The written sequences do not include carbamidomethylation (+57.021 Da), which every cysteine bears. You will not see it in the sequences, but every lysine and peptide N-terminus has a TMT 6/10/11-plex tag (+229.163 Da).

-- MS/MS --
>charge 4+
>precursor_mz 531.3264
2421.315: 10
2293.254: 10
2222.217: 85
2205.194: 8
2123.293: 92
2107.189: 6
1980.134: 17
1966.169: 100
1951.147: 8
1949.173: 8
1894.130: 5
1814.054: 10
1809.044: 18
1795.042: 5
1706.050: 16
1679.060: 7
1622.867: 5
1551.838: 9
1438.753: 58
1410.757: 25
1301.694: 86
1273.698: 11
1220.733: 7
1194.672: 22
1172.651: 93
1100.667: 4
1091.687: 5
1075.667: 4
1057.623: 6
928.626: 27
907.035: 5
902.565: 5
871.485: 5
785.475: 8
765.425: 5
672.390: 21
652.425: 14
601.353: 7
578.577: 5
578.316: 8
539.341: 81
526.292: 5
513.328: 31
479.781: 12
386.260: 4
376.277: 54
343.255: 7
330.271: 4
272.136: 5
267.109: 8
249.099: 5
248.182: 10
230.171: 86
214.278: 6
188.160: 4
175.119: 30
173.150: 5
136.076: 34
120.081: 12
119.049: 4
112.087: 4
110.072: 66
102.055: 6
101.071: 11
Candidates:
1. LLKDYEQKIER (0.90)
PTMs: only the fixed ones
Precursor mass error: -0.1 ppm
Cleavages seen: 6 of 10
From protein: Nesprin-2 (SYNE2, Q8WXH0)
Protein positions: 1018-1028
Organism: Homo sapiens
Order not fixed by the main ion series: L2-D4, Q7-K8, I9-E10
Labelled peaks:
230.171: tag ion
136.076: immonium Y
175.119: y1+
928.626: b4+
1194.672: y7+
1706.050: b8+
101.071: immonium Q
343.255: b1+
1220.733: b6+
102.055: immonium E
902.565: y5+
1091.687: b5+
112.087: immonium R-NH3

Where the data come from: Sampled organism(s): Homo sapiens. Sample conditions: strain: iPSC line with NKX2-1 GFP and SFTPC tdTomato reporters; material: iPSC-derived alveolar epithelial type 2 cells; genotype: doxycycline-inducible KRAS G12D in AAVS1; extract: whole proteome; tmt mix: doxycycline vs vehicle. Proteolysis: trypsin. Instrument: Q Exactive HF-X. Multiply charged fragments may be listed at their singly charged m/z, since the data were charge-deconvoluted.